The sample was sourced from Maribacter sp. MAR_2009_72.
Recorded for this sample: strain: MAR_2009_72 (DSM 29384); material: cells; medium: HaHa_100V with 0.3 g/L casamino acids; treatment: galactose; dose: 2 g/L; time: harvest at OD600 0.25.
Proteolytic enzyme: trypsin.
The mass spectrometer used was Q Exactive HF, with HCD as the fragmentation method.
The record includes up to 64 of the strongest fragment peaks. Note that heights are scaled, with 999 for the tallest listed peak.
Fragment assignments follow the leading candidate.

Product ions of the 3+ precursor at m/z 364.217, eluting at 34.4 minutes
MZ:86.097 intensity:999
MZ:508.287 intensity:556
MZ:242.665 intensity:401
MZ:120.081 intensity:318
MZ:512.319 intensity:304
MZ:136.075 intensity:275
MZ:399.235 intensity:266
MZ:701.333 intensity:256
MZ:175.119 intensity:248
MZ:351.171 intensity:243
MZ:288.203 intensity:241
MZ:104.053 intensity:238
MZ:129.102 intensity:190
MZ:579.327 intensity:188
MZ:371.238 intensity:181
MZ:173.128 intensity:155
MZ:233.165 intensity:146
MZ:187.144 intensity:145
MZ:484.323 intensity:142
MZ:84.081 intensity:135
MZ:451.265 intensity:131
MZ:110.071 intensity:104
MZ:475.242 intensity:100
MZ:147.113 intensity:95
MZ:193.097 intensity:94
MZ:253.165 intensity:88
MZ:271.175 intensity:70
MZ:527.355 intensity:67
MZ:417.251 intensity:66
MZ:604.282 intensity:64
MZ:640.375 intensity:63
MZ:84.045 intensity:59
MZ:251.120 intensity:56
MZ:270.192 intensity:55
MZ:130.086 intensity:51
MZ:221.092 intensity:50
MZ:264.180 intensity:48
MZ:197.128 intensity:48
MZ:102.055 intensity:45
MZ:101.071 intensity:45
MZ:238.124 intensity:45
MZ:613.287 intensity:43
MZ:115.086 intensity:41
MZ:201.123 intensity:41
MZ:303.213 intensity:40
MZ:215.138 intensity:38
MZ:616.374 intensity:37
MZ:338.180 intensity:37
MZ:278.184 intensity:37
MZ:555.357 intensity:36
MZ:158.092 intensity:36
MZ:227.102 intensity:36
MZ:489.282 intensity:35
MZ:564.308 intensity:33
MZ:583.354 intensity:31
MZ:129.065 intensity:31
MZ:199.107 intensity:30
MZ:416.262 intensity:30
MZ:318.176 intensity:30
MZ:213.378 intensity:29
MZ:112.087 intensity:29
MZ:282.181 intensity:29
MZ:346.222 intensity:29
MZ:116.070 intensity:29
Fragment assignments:
y1 +R	175.12
y2 +L	288.20
y3 +Y	451.27
y4 +G	508.29
y5 +A	579.33
y8^2+ +REI	489.28
b2 +IR	270.19
b3 +E	399.24
b4 +I	512.32
b5 +A	583.35
b6 +G	640.38
y1-17	158.09
y2-17	271.18
b2-17	253.17
a3	371.24
a4	484.32
a5	555.36
int(AG-28)	101.07
int(AG)	129.07
int(GY-28)	193.10
int(GY)	221.09
imm. E-18	84.05
imm. L/I	86.10
imm. E	102.06
imm. R-17	112.09
imm. Y	136.08
Leading candidate: IREIAGYLR
Certainty: 99%
Mods: none; Chemical formula: C49H83N15O13; Matched intensity: 55%; Cleavages seen: 8 of 8; Observed mass: 1089.629 Da